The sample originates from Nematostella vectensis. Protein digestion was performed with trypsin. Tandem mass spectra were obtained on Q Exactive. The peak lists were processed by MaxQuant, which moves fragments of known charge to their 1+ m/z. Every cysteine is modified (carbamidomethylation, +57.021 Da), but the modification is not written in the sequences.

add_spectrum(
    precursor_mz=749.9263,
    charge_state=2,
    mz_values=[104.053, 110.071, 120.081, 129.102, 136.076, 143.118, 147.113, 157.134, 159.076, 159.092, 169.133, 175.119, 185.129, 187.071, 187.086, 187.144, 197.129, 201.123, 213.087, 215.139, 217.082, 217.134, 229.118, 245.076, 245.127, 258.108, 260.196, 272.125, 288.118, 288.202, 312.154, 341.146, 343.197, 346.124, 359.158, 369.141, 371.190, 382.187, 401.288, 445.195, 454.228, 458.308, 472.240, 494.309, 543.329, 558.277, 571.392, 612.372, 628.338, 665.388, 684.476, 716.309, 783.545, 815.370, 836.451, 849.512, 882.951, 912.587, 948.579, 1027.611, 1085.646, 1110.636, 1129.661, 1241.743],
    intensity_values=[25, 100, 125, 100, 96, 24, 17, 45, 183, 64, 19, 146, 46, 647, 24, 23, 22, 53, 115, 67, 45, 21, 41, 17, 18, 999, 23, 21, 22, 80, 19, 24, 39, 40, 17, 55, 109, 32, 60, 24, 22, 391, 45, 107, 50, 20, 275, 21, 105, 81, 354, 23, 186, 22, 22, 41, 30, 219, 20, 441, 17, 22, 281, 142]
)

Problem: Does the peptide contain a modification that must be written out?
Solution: Negative.

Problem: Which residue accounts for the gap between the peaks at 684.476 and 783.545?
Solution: Between the peaks lies a gap of 99.069, matching valine (V), for which the residue mass is 99.068.

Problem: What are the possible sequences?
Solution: DAALTDEVILGLLR
Est. probability: 0.99

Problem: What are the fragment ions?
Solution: 157.13 internal-AL-CO, 159.08 a(2), 175.12 y(1), 185.13 internal-AL, 187.07 b(2), 187.14 internal-LT-CO, 197.13 internal-LT-H2O, 201.12 internal-EV-CO, 215.14 internal-LT, 217.08 internal-TD, 229.12 internal-EV, 245.08 internal-DE, 258.11 b(3), 288.20 y(2), 343.20 a(4), 346.12 internal-TDE, 371.19 b(4), 401.29 y(3), 445.20 internal-TDEV, 454.23 b(5)-H2O, 458.31 y(4), 472.24 b(5), 571.39 y(5), 612.37 y(11)-H2O²⁺, 684.48 y(6), 716.31 b(7), 783.55 y(7), 815.37 b(8), 912.59 y(8), 1027.61 y(9), 1241.74 y(11)

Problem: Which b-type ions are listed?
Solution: b2, b3, b4, b5, b7 and b8.

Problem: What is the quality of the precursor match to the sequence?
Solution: From the calculated m/z, 749.9274, an error of -1.5 ppm follows.

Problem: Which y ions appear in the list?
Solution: y1, y2, y3, y4, y5, y6, y7, y8, y9 and y11.

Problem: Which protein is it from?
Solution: Serine/threonine protein phosphatase 2A regulatory subunit (NEMVEDRAFT_v1g159439, A7RJB0), residues 322 to 335.